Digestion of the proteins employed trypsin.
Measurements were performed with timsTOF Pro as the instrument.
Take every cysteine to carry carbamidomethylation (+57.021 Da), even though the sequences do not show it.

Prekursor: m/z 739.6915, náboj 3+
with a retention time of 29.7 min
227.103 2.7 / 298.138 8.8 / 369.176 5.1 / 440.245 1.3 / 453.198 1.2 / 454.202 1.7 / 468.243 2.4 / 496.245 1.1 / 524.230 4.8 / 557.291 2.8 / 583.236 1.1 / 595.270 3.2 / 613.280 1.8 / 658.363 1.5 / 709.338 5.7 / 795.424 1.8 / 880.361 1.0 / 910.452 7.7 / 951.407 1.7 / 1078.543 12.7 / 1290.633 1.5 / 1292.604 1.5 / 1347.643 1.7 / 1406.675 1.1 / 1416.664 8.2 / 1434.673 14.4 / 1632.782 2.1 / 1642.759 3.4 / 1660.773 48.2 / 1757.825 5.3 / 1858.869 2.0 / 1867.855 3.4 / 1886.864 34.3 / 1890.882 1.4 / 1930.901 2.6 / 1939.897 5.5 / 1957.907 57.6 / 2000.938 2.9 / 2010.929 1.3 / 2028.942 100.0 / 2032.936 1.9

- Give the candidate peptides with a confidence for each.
  1) RGPYALHDPAPDGSPEPEAAVA	almost certain, 99%

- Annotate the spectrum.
  y(6): 557.291
b(6): 658.363
b(7): 795.424
b(8): 910.452
b(10): 1078.543
b(12): 1290.633
b(13): 1347.643
b(14): 1434.673
b(16): 1660.773
b(17): 1757.825
b(18): 1886.864
b(19): 1957.907
b(20): 2028.942
b(14)-H2O: 1416.664
b(16)-H2O: 1642.759
b(19)-H2O: 1939.897
b(20)-H2O: 2010.929
a(14): 1406.675
a(16): 1632.782
a(18): 1858.869
a(20): 2000.938
int(PE): 227.103
int(PEA): 298.138
int(PEAA): 369.176
int(PEPE): 453.198
int(PEAAV): 468.243
int(PDGSPE): 583.236
int(PEPEAA): 595.270

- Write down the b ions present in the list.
  b6, b7, b8, b10, b12, b13, b14, b16, b17, b18, b19 and b20.

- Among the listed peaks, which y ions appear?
  y6.